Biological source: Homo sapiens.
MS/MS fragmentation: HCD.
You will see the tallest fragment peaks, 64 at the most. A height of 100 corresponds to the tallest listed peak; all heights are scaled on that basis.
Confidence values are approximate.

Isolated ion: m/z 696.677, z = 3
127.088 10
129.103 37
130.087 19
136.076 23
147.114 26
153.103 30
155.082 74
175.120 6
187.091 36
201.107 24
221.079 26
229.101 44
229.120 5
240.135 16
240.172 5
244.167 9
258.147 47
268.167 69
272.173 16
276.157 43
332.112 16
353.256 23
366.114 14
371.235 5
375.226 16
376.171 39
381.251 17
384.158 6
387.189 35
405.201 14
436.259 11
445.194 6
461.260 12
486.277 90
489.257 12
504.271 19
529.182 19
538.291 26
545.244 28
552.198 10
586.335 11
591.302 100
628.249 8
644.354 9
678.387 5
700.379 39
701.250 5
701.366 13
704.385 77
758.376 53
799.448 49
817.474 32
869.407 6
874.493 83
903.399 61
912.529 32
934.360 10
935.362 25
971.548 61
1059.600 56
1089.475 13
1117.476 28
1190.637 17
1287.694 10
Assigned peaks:
mz,ion
147.114,y1
276.157,y2
405.201,y3
504.271,y4
591.302,y5
704.385,y6
817.474,y7
874.493,y8
971.548,y9
486.277,b4
129.103,y1-H2O
130.087,y1-NH3
258.147,y2-H2O
387.189,y3-H2O
799.448,y7-H2O
127.088,b2-NH3^2+
155.082,int. PG
229.120,int. VE
268.167,int. LPG
332.112,int. TDD
381.251,int. LPGL
445.194,int. ITDD
Top hit: RITDDGADC[Carbamidomethyl]LPGLLSVEEK, 90%
Chemical formula: C87H146N24O33S
Theoretical neutral mass: 2087.0205 Da
Explained intensity: 52%
Bond coverage: 10 of 18
Taxon: Homo sapiens
Measured neutral mass: 2087.009 Da